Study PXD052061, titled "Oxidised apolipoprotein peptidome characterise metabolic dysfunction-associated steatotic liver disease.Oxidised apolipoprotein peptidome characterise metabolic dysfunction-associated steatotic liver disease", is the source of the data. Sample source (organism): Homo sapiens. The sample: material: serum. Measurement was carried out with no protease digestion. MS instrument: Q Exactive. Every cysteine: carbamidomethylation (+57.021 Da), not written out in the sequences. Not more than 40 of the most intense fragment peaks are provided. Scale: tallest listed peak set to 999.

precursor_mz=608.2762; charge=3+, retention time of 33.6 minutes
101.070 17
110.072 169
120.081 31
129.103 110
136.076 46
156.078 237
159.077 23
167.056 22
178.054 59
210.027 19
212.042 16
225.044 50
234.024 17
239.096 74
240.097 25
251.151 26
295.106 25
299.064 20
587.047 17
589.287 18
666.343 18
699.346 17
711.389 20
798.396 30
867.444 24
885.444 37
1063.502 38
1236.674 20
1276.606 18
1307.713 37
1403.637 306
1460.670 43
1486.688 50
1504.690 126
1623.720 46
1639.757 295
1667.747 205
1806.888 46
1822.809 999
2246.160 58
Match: (-17.03)-QDRFFTREPQDTYH
Confidence in the match: good
Competing matches: n/a
Molecular formula: C81H111N23O26 | Monoisotopic mass: 1821.8071 Da | Bond coverage: 4 of 13 | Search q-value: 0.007 | Source protein: Clusterin (CLU, P10909) | Observed mass: 1821.807 Da | Residues the ladder does not order: Q1-E8, P9-D11
Peak labels: 101.070 imm(Q); 110.072 imm(H); 120.081 imm(F); 136.076 imm(Y); 156.078 y1; 1063.502 b8; 1403.637 b11; 1486.688 b12-H2O; 1504.690 b12; 1639.757 a13; 1667.747 b13